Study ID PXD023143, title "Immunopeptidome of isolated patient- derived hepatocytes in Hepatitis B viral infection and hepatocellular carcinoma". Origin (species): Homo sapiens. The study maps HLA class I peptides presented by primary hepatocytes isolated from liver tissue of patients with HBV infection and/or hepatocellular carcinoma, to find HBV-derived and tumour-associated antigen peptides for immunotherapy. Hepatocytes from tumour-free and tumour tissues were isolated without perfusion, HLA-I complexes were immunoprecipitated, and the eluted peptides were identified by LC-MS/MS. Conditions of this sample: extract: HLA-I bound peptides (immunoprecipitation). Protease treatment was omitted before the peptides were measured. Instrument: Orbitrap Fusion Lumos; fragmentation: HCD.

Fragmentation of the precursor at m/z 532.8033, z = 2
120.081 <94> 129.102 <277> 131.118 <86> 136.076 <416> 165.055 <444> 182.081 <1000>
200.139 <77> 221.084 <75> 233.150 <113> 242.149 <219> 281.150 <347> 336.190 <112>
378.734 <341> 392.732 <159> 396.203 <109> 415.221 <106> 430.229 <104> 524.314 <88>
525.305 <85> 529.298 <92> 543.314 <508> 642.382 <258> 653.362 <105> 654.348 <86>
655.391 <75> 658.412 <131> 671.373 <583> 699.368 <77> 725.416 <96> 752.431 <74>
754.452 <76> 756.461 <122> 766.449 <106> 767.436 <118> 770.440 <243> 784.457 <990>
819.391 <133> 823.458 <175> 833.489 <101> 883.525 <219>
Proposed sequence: IQKTAEIVY, 0.98
Molecular formula: C49H81N11O15
Calculated monoisotopic mass: 1063.5914 Da
Intensity explained: 60%
Backbone bonds with an ion: 4 of 8
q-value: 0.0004
From protein: Dual E2 ubiquitin-conjugating enzyme/E3 ubiquitin-protein ligase BIRC6 (BIRC6, Q9NR09)
Observed mass: 1063.592 Da
Order not shown by the fragments: I1-Q2, K3-E6
Labelled peaks:
m/z 182.081: y1
m/z 281.150: y2
m/z 823.458: y7
m/z 242.149: b2
m/z 671.373: b6
m/z 336.190: b6++
m/z 784.457: b7
m/z 392.732: b7++
m/z 883.525: b8
m/z 524.314: b5-H2O
m/z 525.305: b5-NH3
m/z 653.362: b6-H2O
m/z 654.348: b6-NH3
m/z 766.449: b7-H2O
m/z 767.436: b7-NH3
m/z 756.461: a7
m/z 415.221: int(TAEI)
m/z 430.229: int(KTAE)
m/z 136.076: imm Y